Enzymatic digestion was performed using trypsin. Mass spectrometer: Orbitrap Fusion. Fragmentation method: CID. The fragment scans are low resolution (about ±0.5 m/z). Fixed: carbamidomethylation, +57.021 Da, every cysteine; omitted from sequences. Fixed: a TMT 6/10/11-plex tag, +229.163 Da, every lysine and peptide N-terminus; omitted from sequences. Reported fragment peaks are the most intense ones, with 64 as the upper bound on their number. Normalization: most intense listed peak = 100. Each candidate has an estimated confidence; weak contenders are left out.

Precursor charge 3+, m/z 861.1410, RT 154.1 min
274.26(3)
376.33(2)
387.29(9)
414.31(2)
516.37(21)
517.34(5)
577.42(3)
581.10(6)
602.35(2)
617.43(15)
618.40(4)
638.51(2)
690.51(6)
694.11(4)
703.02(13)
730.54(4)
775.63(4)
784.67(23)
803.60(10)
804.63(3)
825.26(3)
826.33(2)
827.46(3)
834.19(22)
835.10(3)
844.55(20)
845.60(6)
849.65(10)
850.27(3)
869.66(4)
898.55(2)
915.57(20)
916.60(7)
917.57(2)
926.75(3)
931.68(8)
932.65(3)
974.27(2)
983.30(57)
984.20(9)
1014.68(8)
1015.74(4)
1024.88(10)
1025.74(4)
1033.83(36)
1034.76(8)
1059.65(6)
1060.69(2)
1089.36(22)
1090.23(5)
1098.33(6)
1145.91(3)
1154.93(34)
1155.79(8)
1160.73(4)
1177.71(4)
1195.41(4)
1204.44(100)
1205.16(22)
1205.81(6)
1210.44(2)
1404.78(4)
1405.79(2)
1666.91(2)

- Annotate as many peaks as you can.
  m/z 274.26: y2
m/z 387.29: y3
m/z 516.37: y4
m/z 617.43: y5
m/z 730.54: y6
m/z 844.55: y7
m/z 915.57: y8
m/z 1014.68: y9
m/z 1177.71: y10
m/z 414.31: b2
m/z 577.42: b3
m/z 690.51: b4
m/z 803.60: b5
m/z 931.68: b6
m/z 1059.65: b7
m/z 1160.73: b8
m/z 1404.78: b10
m/z 784.67: b11++
m/z 1666.91: b12
m/z 834.19: b12++
m/z 869.66: b13++
m/z 926.75: b14++
m/z 983.30: b15++
m/z 1033.83: b16++
m/z 1098.33: b17++
m/z 1154.93: b18++
m/z 1204.44: b19++
m/z 827.46: y7-NH3
m/z 898.55: y8-NH3
m/z 694.11: b10-H2O++
m/z 974.27: b15-H2O++
m/z 1024.88: b16-H2O++
m/z 1089.36: b17-H2O++
m/z 517.34: y4 M+1
m/z 618.40: y5 M+1
m/z 804.63: b5 M+1
m/z 845.60: y7 M+1
m/z 916.60: y8 M+1
m/z 932.65: b6 M+1
m/z 1015.74: y9 M+1
m/z 1060.69: b7 M+1
m/z 1405.79: b10 M+1

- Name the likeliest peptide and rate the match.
  LAYLLQQTDEYVANLTELVR - almost certain, 99%

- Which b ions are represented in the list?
  b2, b3, b4, b5, b6, b7, b8, b10, b11, b12, b13, b14, b15, b16, b17, b18 and b19.